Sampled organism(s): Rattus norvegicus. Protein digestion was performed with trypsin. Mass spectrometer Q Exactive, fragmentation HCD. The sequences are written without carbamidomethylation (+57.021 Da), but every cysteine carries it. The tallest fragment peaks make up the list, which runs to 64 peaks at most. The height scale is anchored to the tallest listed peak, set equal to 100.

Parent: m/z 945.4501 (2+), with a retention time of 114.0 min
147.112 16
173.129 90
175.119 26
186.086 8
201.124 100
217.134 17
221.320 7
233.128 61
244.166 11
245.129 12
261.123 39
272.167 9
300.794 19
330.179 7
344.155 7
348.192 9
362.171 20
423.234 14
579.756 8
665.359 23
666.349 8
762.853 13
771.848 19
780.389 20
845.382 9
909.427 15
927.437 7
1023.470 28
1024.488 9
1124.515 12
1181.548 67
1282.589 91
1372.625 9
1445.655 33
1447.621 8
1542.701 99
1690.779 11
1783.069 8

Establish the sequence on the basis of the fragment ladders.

The precursor at m/z 945.4501, charge 2+, has a neutral mass of 1888.886 Da.

Reading from the C-terminal end, the y series starts at water plus a proton (19.018):
y1 175.119: +156.101 = R
y3 423.234: +248.115 = tentatively F + T, order unknown
y5 665.359: +242.125 = tentatively E + L/I, or K + N, order unknown
y6 780.389: +115.030 = D
y7 909.427: +129.038 = E
y8 1023.470: +114.043 = N
y9 1124.515: +101.045 = T
y10 1181.548: +57.033 = G
y11 1282.589: +101.041 = T
y12 1445.655: +163.066 = Y
y13 1542.701: +97.046 = P
The whole peptide (MH+) lies 347.19 above the last y ion, matching a gap, left open

The b ions, taken from the N-terminus, build up from a proton (1.007):
b2 201.124: +200.117 = tentatively L/I + S, or T + V, order unknown
b3 348.192: +147.068 = F

Result: [200.117 Da]FPYTGTNED[242.125 Da][248.115 Da]R, incomplete where a mass is shown.

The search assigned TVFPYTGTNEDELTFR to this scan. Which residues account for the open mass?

- TV: calculated 200.116, observed 200.117
- EL: calculated 242.127, observed 242.125
- TF: calculated 248.116, observed 248.115
Peptide mass: 1888.884 Da (calculated).

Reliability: 0.99
Ions assigned: 175.12 y1; 423.23 y3; 665.36 y5; 780.39 y6; 909.43 y7; 1023.47 y8; 1124.52 y9; 1181.55 y10; 1282.59 y11; 1445.66 y12; 1542.70 y13; 771.85 y13++; 845.38 y14++; 201.12 b2; 348.19 b3; 762.85 y13-H2O++; 330.18 b3-H2O; 173.13 a2; 217.13 int. FP-CO; 233.13 int. PY-CO; 245.13 int. FP; 261.12 int. PY; 362.17 int. PYT